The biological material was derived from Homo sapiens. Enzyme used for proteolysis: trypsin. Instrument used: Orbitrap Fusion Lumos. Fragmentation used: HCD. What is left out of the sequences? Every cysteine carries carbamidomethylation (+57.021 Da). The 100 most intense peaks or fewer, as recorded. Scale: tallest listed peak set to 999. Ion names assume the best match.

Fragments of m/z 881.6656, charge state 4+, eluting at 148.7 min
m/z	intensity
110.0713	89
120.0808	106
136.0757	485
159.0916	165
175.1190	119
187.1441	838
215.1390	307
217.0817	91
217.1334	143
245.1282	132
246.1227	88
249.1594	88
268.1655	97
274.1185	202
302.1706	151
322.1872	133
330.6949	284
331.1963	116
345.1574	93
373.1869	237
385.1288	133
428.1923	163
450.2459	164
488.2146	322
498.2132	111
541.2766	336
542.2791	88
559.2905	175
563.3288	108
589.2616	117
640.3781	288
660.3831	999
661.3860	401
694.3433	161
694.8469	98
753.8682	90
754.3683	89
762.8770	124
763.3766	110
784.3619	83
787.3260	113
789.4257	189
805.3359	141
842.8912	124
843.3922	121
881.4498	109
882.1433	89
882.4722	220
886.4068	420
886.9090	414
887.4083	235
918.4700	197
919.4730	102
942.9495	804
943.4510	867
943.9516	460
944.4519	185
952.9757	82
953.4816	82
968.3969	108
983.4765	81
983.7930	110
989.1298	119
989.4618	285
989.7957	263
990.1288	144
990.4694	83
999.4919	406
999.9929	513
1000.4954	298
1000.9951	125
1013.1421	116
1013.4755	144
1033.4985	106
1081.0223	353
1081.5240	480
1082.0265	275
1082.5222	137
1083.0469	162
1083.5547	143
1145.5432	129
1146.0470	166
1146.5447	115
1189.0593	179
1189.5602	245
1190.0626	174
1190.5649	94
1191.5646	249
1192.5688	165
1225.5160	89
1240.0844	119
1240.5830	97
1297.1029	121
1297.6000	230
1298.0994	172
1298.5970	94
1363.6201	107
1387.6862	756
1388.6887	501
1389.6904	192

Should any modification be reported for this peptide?
No, none.

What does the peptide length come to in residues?
30 residues long.

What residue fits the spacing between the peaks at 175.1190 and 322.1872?
The distance between the peaks is 147.0682, which fits the residue mass of phenylalanine (F), 147.0684.

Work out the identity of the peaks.
ion	m/z
Imm-H	110.0713
Imm-F	120.0808
Imm-Y	136.0757
Imm-W	159.0916
y1	175.1190
a2	187.1441
b2	215.1390
int. DT	217.0817
int. PF-CO	217.1334
int. PF	245.1282
int. SW-CO	246.1227
int. SW	274.1185
b3	302.1706
y2	322.1872
y5^2+	330.6949
y5^2+ 13C	331.1963
int. SWA	345.1574
int. PFQ	373.1869
int. SCH	385.1288
y3	450.2459
int. PFQD	488.2146
int. ISCH	498.2132
b5-H2O	541.2766
b5-H2O 13C	542.2791
b5	559.2905
y4	563.3288
int. PFQDT	589.2616
y5	660.3831
y5 13C	661.3860
y12^2+	694.3433
y12^2+ 13C	694.8469
y13-H2O^2+	753.8682
y13-H2O^2+ 13C	754.3683
y13^2+	762.8770
y13^2+ 13C	763.3766
y6	789.4257
y14^2+	842.8912
y14^2+ 13C	843.3922
y15^2+	886.4068
y15^2+ 13C	886.9090
y15^2+ 13C2	887.4083
y7	918.4700
y7 13C	919.4730
y16^2+	942.9495
y16^2+ 13C	943.4510
y16^2+ 13C2	943.9516
y16^2+ 13C3	944.4519
y25^3+	989.1298
y25^3+ 13C	989.4618
y25^3+ 13C2	989.7957
y25^3+ 13C3	990.1288
y17^2+	999.4919
y17^2+ 13C	999.9929
y17^2+ 13C2	1000.4954
y17^2+ 13C3	1000.9951
y8	1033.4985
y18^2+	1081.0223
y18^2+ 13C	1081.5240
y18^2+ 13C2	1082.0265
y18^2+ 13C3	1082.5222
y19^2+	1145.5432
y19^2+ 13C	1146.0470
y19^2+ 13C2	1146.5447
y20^2+	1189.0593
y20^2+ 13C	1189.5602
y20^2+ 13C2	1190.0626
y20^2+ 13C3	1190.5649
y10	1191.5646
y10 13C	1192.5688
y22^2+	1297.1029
y22^2+ 13C	1297.6000
y22^2+ 13C2	1298.0994
y22^2+ 13C3	1298.5970
b12	1363.6201
y12	1387.6862
y12 13C	1388.6887
y12 13C2	1389.6904

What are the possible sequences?
1. TISWAPFQDTSEYIISCHPVGTDEEPLQFR (confidence 0.99)

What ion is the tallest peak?
m/z 660.3831 is assigned as y5, that is, the last 5 residues (PLQFR), charge 1+.